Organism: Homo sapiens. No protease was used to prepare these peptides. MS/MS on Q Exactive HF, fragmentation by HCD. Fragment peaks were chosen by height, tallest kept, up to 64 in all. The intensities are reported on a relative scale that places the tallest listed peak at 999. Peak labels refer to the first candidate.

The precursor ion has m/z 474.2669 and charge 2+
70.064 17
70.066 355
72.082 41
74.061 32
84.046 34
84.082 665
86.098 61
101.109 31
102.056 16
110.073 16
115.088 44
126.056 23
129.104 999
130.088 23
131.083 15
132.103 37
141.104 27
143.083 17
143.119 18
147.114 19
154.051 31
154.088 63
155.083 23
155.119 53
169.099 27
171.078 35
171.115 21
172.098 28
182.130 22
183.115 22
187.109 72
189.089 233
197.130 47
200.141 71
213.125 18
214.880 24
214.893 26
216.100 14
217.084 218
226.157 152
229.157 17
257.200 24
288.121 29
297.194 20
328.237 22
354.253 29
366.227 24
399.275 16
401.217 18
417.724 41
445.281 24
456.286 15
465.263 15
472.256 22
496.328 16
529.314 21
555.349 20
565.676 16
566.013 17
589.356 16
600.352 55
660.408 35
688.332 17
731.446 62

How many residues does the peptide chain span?
9 residues long.

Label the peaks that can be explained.
| m/z | ion |
|---|---|
| 84.046 | imm(E-18) |
| 84.082 | imm(K-17) |
| 86.098 | imm(L/I) |
| 101.109 | imm(K) |
| 102.056 | imm(E) |
| 132.103 | y(1) |
| 189.089 | a(2) |
| 217.084 | b(2) |
| 288.121 | b(3) |
| 366.227 | y(7)(2+) |
| 445.281 | y(4) |
| 465.263 | precursor-18(2+) |
| 660.408 | y(6) |
| 688.332 | b(7) |
| 731.446 | y(7) |

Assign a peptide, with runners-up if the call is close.
SEASKNAKL
Est. probability: 95%
Lower-ranked matches: -